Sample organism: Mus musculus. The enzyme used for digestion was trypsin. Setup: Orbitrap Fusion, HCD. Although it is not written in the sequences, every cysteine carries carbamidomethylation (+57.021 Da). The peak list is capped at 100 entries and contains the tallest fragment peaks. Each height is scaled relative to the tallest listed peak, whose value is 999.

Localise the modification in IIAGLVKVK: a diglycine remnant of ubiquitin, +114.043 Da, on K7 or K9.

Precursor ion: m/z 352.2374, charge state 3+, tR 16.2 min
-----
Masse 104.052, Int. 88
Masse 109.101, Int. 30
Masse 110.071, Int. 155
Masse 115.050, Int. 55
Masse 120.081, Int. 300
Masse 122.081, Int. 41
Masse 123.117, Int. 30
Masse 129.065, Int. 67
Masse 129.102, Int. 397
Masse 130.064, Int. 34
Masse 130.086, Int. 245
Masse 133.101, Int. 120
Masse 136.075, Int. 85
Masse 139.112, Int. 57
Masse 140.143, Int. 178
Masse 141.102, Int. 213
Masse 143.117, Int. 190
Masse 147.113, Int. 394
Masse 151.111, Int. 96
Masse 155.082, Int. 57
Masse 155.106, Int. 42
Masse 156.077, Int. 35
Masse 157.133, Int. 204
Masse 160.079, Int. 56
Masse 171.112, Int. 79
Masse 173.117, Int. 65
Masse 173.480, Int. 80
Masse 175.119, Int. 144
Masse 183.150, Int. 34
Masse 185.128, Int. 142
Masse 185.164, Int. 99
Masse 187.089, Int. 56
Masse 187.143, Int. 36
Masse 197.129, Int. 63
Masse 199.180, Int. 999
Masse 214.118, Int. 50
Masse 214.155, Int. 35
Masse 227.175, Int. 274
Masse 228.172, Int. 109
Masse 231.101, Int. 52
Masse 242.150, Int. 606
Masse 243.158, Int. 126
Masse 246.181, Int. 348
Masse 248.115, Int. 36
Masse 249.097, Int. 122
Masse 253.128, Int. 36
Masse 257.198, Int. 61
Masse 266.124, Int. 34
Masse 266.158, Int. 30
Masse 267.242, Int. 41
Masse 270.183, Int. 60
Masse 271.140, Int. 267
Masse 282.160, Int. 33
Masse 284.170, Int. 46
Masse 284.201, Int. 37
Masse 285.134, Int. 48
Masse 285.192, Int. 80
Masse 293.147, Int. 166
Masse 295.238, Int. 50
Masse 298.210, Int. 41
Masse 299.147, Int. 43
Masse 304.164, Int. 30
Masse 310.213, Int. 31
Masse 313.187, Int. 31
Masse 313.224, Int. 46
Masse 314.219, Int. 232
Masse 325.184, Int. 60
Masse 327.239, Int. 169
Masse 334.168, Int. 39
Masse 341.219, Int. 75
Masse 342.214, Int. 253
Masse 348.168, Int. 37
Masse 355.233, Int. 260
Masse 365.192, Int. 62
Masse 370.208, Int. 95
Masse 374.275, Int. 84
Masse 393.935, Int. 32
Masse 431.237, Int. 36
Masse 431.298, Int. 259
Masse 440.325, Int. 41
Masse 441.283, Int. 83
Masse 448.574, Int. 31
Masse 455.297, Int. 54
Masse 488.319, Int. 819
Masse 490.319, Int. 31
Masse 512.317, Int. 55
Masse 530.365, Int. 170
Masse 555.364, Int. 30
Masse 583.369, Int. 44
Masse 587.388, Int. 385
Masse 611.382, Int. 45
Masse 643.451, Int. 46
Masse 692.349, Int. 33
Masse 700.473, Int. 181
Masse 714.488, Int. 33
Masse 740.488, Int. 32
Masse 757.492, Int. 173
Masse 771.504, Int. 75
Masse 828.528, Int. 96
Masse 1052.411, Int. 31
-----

On the basis of y(1) at 147.113 and y(2) at 246.181, the site that fits is K7, not K9. The residue carrying it is K7: IIAGLVK(+114.04)VK.

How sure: 99%
Matched peaks: y(1) at 147.11; y(2) at 246.18; y(3) at 488.32; y(4) at 587.39; y(5) at 700.47; y(6) at 757.49; y(7) at 828.53; b(2) at 227.18; b(3) at 298.21; b(4) at 355.23; y(1)-H2O at 129.10; y(1)-NH3 at 130.09; y(2)-H2O at 228.17; a(2) at 199.18; a(4) at 327.24; int IAG at 242.15; int GLV at 270.18; int AGLV at 341.22; int VK(+114.04)V at 441.28; int LVK(+114.04) at 455.30; int GLVK(+114.04) at 512.32